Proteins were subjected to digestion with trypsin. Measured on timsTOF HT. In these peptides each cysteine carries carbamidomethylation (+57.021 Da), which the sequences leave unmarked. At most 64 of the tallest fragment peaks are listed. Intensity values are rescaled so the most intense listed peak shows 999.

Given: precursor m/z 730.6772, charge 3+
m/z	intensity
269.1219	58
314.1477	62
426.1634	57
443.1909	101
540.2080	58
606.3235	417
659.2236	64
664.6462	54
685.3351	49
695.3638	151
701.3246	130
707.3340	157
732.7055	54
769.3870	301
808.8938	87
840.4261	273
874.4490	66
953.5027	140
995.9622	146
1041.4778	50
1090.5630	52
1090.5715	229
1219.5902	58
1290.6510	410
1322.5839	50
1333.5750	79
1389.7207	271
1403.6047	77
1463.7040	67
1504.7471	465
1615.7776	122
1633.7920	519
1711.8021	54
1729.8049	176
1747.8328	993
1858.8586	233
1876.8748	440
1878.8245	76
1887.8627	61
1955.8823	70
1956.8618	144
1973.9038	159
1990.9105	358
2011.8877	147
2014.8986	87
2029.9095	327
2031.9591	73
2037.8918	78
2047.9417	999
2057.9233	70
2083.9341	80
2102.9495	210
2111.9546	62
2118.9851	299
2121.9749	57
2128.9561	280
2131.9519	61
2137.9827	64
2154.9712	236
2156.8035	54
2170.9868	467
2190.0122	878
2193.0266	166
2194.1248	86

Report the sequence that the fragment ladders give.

Given a precursor m/z of 730.6772 and a charge of 3+, the neutral mass equals 2189.010 Da.

y series (read from the C-terminus; start 19.018, water plus a proton):
y(n) 606.3235: +587.3057 = residues not identified by this step
y(n) 769.3870: +163.0635 = Y
y(n) 840.4261: +71.0391 = A
y(n) 953.5027: +113.0766 = L/I
y(n) 1090.5715: +137.0688 = H
y(n) 1290.6510: +200.0795 = tentatively A + E, order unknown
y(n) 1389.7207: +99.0697 = V
y(n) 1504.7471: +115.0264 = D
y(n) 1633.7920: +129.0449 = E
y(n) 1747.8328: +114.0408 = N
y(n) 1876.8748: +129.0420 = E
y(n) 1990.9105: +114.0357 = N
y(n) 2047.9417: +57.0312 = G
y(n) 2118.9851: +71.0434 = A
The last y ion falls 71.03 short of MH+, which corresponds to A

Series: b; read from: N-terminus; start: a proton (1.007):
b(n) 314.1477: +313.1404 = residues not identified by this step
b(n) 443.1909: +129.0432 = E

Sequence with mass gaps: AAGNENEDV<gap 200.0795>HLAY<gap 587.3057>. L = Leu or Ile.

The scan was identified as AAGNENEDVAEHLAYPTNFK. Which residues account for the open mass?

AE accounts for the 200.0795 gap (calc. 200.080).
PTNFK accounts for the 587.3057 gap (calc. 587.307).
The whole peptide comes to 2189.003 Da, against 2189.010 measured.

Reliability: 0.99
Fragment matches:
y18: 2047.9417
y15: 1747.8328
p: 2190.0122
y14: 1633.7920
y13: 1504.7471
y16: 1876.8748
y5: 606.3235
y11: 1290.6510
y17: 1990.9105
y6: 769.3870
y19: 2118.9851
y7: 840.4261
y12: 1389.7207
y16-H2O: 1858.8586
y9: 1090.5715
y17-NH3: 1973.9038
y12++: 695.3638
y17++: 995.9622
y8: 953.5027
y14-H2O: 1615.7776
b5: 443.1909
b13-NH3: 1333.5750
b18-H2O: 1878.8245
b4: 314.1477
b6-NH3: 540.2080
b5-NH3: 426.1634